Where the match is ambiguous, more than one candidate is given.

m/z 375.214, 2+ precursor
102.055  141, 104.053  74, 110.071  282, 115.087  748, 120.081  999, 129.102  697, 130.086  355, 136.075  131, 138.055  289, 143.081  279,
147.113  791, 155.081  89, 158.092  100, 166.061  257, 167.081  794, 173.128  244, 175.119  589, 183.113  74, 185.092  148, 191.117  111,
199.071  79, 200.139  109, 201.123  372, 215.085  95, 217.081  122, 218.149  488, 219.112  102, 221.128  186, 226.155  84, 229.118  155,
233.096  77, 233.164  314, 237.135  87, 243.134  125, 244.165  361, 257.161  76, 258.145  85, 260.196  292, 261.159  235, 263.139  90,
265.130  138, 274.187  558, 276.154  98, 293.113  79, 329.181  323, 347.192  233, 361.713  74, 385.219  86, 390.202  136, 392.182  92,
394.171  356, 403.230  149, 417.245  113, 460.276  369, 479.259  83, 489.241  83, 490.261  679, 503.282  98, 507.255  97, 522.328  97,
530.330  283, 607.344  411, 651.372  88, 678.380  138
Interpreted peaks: [(147.113, "y1"), (218.149, "y2"), (347.192, "y3"), (460.276, "y4"), (607.344, "y5"), (678.380, "y6"), (143.081, "b2"), (403.230, "b4"), (129.102, "y1-H2O"), (130.086, "y1-NH3"), (200.139, "y2-H2O"), (201.123, "y2-NH3"), (329.181, "y3-H2O"), (385.219, "b4-H2O"), (115.087, "a2"), (390.202, "FLE internal"), (102.055, "E immonium"), (120.081, "F immonium")]
Assignment: AAFLEAK (confidence 99%)
Modifications: none
Chemical formula: C35H56N8O10
Bond coverage: 6 of 6
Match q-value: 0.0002
From protein: Chromobox protein homolog 8 (CBX8, Q9HC52)
Protein's organism: Homo sapiens
Observed mass: 748.413 Da

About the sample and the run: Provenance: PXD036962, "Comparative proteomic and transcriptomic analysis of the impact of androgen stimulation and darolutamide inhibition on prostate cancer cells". Sample source (organism): Homo sapiens. Recorded for this sample: strain: VCaP; material: prostate cancer cell line. The peptides come from proteins digested with trypsin. Measured on Q Exactive Plus (HCD).